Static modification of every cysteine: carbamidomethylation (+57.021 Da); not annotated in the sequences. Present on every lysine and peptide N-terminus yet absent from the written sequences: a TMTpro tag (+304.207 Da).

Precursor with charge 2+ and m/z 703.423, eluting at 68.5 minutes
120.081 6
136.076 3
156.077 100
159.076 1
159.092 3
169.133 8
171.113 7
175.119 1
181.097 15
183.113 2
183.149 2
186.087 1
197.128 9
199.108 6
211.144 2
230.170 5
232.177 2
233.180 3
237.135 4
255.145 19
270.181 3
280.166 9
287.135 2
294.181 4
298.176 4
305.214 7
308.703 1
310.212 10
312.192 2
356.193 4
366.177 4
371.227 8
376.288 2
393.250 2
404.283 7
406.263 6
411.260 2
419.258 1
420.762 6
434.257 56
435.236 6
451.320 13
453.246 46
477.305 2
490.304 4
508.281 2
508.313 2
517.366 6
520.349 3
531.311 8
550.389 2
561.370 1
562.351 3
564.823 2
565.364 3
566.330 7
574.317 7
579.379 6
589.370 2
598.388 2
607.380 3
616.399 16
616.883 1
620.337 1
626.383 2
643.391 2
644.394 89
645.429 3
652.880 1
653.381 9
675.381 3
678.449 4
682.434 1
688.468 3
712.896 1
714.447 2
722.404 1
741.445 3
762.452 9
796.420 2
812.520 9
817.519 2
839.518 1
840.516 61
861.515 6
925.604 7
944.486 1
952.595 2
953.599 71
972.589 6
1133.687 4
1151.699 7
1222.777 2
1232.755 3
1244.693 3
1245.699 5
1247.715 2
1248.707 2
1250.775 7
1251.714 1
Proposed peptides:
* EPIPVLPTVH: 0.99
PTMs: only the fixed ones; Chemical formula: C60[13C]7H109N13[15N]2O17; Theoretical neutral mass: 1404.8301 Da; Cleavages seen: 9 of 9; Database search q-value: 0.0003; Protein's organism: Mus musculus; Precursor neutral mass: 1404.831 Da
Peak labels: 156.077 y(1) | 169.133 internal-PV-CO | 171.113 internal-PT-CO | 181.097 internal-PT-H2O | 183.149 internal-PI-CO | 197.128 internal-PV | 199.108 internal-PT | 211.144 internal-PI | 237.135 y(2)-H2O | 255.145 y(2) | 280.166 internal-PTV-H2O | 294.181 internal-LPT-H2O | 298.176 internal-PTV | 305.214 whole tag | 310.212 internal-IPV | 312.192 internal-LPT | 356.193 y(3) | 406.263 a(1) | 411.260 internal-VLPT | 434.257 b(1) | 435.236 y(4)-H2O | 453.246 y(4) | 508.313 internal-PVLPT | 520.349 internal-PIPVL | 531.311 b(2) | 566.330 y(5) | 607.380 internal-PVLPTV | 616.399 a(3) | 626.383 b(3)-H2O | 644.394 b(3) | 741.445 b(4) | 762.452 y(7) | 812.520 a(5) | 840.516 b(5) | 925.604 a(6) | 953.599 b(6) | 972.589 y(9) | 1133.687 b(8)-H2O | 1151.699 b(8) | 1222.777 a(9) | 1232.755 b(9)-H2O | 1250.775 b(9)

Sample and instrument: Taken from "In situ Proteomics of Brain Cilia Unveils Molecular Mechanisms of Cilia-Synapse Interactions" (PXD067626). The sample derives from Mus musculus. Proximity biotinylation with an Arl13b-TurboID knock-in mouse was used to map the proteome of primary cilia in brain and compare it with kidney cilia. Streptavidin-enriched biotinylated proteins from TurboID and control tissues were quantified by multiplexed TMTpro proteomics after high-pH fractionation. Conditions of this sample: extract: streptavidin-enriched biotinylated proteins; fraction: fraction 5. The peptides come from proteins digested with trypsin. Method used for fragmentation: HCD.